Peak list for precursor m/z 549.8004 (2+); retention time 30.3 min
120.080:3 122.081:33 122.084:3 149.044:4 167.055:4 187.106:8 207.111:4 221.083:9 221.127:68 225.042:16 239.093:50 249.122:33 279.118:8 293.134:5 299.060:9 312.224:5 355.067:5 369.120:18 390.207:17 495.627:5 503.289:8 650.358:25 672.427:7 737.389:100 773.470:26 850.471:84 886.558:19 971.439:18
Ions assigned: imm F (120.08), a(2) (221.13), b(2) (249.12), y(3) (390.21), y(4) (503.29), y(5) (650.36), y(6) (737.39), y(7) (850.47)
Best candidate: TFISFISQR
Conf.: near certain
Chemical formula: C51H79N13O14; Theoretical neutral mass: 1097.5869 Da; Precursor mass error: -0.6 ppm; Bond coverage: 5 of 8; Species: Spironucleus salmonicida

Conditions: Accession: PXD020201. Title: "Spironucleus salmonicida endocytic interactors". Species: Spironucleus salmonicida. The sample: extract: native anti-HA co-immunoprecipitation eluate. Proteolytic enzyme: trypsin. Acquisition was done on Orbitrap Fusion Lumos.